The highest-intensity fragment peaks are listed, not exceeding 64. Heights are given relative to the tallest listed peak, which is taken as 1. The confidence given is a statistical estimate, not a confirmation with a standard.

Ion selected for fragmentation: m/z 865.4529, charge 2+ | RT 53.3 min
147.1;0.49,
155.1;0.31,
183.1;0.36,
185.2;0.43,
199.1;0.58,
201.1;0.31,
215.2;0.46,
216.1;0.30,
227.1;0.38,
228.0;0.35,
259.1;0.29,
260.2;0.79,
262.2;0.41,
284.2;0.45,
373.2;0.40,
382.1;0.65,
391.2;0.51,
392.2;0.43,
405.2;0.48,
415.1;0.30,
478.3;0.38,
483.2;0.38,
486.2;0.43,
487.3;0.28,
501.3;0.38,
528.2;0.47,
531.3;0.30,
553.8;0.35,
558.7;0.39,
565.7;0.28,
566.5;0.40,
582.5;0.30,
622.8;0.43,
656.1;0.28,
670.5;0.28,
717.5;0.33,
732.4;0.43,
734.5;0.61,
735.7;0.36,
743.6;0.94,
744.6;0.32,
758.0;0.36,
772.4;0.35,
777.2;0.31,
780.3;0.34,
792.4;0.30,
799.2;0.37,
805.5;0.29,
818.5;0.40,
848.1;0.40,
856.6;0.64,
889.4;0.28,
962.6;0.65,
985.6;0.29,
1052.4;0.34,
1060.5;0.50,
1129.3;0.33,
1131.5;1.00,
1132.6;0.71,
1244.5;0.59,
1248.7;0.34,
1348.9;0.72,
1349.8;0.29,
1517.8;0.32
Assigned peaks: 147.1 y1; 260.2 y2; 373.2 y3; 486.2 y4; 670.5 y6; 1348.9 y12; 743.6 y13^2; 382.1 b3; 483.2 b4; 1060.5 b9; 1131.5 b10; 1244.5 b11; 227.1 b2-H2O; 856.6 precursor-H2O^2; 1349.8 y12+i
Candidate: DEHTDSLFDAILLLK (confidence 0.99)
Mods: none
Formula: C78H124N18O26
Theoretical neutral mass: 1728.8934 Da
Share of listed intensity explained: 31%
Cleavages seen: 9 of 14
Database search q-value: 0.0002
Protein match: TrpR like protein, YerC/YecD (Ccel_1455, B8I1Y3)
Position in protein: 7-21
Precursor neutral mass: 1728.891 Da
Residues whose order the peaks leave open: D1-E2, D5-D9

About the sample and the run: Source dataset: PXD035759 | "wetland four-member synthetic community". Sample conditions: organism: Ruminiclostridium cellulolyticum + Desulfovibrio vulgaris + Methanospirillum hungatei + Methanosaeta concilii; strain: H10 + Hildenborough + JF-1 + GP6; material: cells (quad-culture cell pellet); medium: modified VM medium with 10 g/L cellulose. Cleavage enzyme: trypsin. Peptides were fragmented with HCD and the spectra were recorded on LTQ Orbitrap Elite. Fragment tolerance: 0.5 m/z.